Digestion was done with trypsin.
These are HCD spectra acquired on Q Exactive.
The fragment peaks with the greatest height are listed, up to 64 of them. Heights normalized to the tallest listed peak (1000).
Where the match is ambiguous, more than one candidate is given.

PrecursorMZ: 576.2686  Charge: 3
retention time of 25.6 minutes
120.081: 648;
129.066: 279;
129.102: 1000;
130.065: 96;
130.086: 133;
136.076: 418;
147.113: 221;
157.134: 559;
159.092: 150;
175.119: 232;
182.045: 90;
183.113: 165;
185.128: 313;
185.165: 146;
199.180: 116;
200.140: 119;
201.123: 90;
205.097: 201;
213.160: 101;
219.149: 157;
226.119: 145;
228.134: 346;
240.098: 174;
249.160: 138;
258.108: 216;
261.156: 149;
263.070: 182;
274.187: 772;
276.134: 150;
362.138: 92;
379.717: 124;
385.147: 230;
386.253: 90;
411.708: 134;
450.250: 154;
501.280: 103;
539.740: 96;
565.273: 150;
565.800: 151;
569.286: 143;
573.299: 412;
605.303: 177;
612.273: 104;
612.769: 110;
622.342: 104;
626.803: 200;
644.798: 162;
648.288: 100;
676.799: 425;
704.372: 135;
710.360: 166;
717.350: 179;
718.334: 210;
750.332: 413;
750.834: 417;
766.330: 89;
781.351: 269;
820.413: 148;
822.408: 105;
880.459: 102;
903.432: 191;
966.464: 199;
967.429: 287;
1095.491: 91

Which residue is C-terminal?
That is lysine (K).

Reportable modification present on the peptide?
Yes, modified as follows: deamidation on N12 and oxidation on M13.

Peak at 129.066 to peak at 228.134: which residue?
The separation is 99.068, consistent with valine (V) at residue mass 99.068.

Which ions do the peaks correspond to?
y_1 at 147.11, y_3 at 450.25, y_4 at 565.27, y_6 at 781.35, y_7 at 967.43, y_8 at 1095.49, y_9++ at 612.77, y_10++ at 648.29, y_11++ at 676.80, y_12++ at 750.33, b_2 at 129.07, b_3 at 228.13, y_1-H2O at 129.10, y_1-NH3 at 130.09, y_3-CH4SO at 386.25, y_4-CH4SO at 501.28, y_6-CH4SO at 717.35, y_7-CH4SO at 903.43, y_8-NH3++ at 539.74, y_11-CH4SO++ at 644.80, y_12-CH4SO++ at 718.33, a_3 at 200.14, GAE-H2O internal at 240.10, GAE internal at 258.11, FGA internal at 276.13, immonium F at 120.08, immonium W at 159.09, y_12++ 13C at 750.83

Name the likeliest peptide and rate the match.
AGVFGAEQWSEN[+0.9840]M[+15.9949]RK, 99%

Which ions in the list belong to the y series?
y1, y3, y4, y6, y7, y8, y9, y10, y11 and y12.

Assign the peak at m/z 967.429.
The peak at m/z 967.429 is assigned to y_7, which represents the last 7 residues (WSENMRK), charge 1+.

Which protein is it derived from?
Phenylacetate-coenzyme A ligase (Cthe_0615, A3DD21, Acetivibrio thermocellus), residues 207 to 221.